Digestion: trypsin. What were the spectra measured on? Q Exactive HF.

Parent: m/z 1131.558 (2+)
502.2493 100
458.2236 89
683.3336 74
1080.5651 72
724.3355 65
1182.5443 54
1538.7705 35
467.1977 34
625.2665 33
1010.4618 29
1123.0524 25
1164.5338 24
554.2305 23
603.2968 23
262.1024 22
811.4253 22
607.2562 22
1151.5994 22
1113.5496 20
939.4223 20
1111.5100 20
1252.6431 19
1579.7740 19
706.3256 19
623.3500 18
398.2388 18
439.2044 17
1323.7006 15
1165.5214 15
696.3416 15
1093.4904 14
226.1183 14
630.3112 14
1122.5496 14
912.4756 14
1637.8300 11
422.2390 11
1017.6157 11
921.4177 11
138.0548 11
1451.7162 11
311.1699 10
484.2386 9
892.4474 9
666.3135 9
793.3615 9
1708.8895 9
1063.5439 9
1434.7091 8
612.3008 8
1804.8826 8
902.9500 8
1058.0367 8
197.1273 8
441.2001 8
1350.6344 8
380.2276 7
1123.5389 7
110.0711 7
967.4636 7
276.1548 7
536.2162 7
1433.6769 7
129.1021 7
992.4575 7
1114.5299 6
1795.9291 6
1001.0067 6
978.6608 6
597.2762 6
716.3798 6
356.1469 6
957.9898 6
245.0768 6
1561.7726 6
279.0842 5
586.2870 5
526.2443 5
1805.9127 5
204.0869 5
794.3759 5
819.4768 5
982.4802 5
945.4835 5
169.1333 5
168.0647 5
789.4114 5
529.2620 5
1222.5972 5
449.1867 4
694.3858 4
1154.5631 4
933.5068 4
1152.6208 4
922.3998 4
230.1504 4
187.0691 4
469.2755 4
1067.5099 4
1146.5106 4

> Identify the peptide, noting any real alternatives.
GSAGGHSAVSQATAPATKPQPVNE (0.99)

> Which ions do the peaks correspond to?
262.1024  y2
458.2236  y4
586.2870  y5
683.3336  y6
811.4253  y7
912.4756  y8
1080.5651  y10
1151.5994  y11
1252.6431  y12
1323.7006  y13
1538.7705  y15
1637.8300  y16
1708.8895  y17
1795.9291  y18
467.1977  b6
554.2305  b7
625.2665  b8
724.3355  b9
939.4223  b11
1010.4618  b12
1111.5100  b13
1182.5443  b14
1350.6344  b16
1579.7740  b18
1804.8826  b20
902.9500  b20²⁺
1001.0067  b22²⁺
1058.0367  b23²⁺
245.0768  y2-NH3
441.2001  y4-NH3
666.3135  y6-NH3
1063.5439  y10-NH3
1434.7091  y14-NH3
957.9898  y19-H2O²⁺
449.1867  b6-H2O
536.2162  b7-H2O
607.2562  b8-H2O
706.3256  b9-H2O
793.3615  b10-H2O
921.4177  b11-H2O
922.3998  b11-NH3
992.4575  b12-H2O
1093.4904  b13-H2O
1164.5338  b14-H2O
1165.5214  b14-NH3
1433.6769  b17-H2O
1561.7726  b18-H2O
439.2044  a6
597.2762  a8
696.3416  a9
1122.5496  precursor-H2O²⁺
1123.0524  precursor-NH3²⁺
169.1333  internal PV-CO
197.1273  internal PV
226.1183  internal PQ
230.1504  internal TK
311.1699  internal PVN
398.2388  internal PATK
422.2390  internal PQPV
623.3500  internal PATKPQ
110.0711  imm H